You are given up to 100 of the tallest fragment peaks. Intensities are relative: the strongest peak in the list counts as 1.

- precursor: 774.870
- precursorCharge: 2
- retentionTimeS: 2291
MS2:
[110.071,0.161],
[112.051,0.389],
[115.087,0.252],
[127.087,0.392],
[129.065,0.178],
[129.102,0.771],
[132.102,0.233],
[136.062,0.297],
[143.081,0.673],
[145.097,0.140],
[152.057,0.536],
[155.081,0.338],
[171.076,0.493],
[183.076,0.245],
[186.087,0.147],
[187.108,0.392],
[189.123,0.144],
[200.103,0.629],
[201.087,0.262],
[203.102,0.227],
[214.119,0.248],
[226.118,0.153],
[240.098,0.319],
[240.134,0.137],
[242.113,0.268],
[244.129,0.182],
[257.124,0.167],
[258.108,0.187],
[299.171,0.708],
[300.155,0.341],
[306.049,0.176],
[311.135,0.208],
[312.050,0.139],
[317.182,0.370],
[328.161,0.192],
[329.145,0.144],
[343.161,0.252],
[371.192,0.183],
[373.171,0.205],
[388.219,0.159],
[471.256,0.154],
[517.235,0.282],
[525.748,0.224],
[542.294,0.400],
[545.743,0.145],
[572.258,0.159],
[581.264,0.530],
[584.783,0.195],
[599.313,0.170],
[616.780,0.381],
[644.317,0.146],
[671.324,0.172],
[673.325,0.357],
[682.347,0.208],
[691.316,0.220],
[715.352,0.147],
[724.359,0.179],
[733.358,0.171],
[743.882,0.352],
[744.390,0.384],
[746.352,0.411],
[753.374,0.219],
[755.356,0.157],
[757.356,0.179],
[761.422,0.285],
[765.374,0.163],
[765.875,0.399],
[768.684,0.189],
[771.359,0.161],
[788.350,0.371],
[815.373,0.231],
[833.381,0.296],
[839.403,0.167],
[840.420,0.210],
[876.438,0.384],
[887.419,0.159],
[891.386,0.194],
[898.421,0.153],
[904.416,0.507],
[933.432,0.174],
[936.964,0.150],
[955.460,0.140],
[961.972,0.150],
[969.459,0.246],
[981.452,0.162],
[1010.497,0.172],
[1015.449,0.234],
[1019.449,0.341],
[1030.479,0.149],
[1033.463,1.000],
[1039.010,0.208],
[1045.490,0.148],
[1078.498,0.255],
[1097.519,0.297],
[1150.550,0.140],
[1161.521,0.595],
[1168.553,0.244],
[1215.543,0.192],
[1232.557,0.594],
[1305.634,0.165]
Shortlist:
1. AAAEKAGM[+15.9949]SAEQAQGL, almost certain
Elemental formula: C62H105N19O25S
Share of listed intensity explained: 42%
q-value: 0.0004
Source protein: Glutathione S-transferase kappa 1 (GSTK1, Q9Y2Q3)
Position in protein: 140-155
Order taken from the database: none
Explained peaks: 115.09 (a2), 132.10 (y1), 143.08 (b2), 189.12 (y2), 214.12 (b3), 257.12 (int AQG), 299.17 (y3-H2O), 300.16 (y3-NH3), 311.14 (int AEQ-H2O), 317.18 (y3), 328.16 (int QAQ), 329.15 (int AEQ), 343.16 (b4), 371.19 (y4-NH3), 388.22 (y4), 471.26 (b5), 517.24 (b11(2+)), 542.29 (b6), 572.26 (b12-H2O(2+)), 581.26 (b12(2+)), 599.31 (b7), 616.78 (b13(2+)), 682.35 (b8-CH4SO), 746.35 (b8), 815.37 (b9-H2O), 833.38 (b9), 840.42 (b10-CH4SO), 904.42 (b10), 969.46 (b11-CH4SO), 1015.45 (b11-H2O), 1033.46 (b11), 1097.52 (b12-CH4SO), 1161.52 (b12), 1168.55 (b13-CH4SO), 1232.56 (b13)

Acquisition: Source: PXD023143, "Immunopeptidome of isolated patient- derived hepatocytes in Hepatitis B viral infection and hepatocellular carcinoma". Organism of origin: Homo sapiens. Sample conditions: extract: HLA-I bound peptides (immunoprecipitation). Protease: none. Data were collected with HCD fragmentation on Orbitrap Fusion Lumos.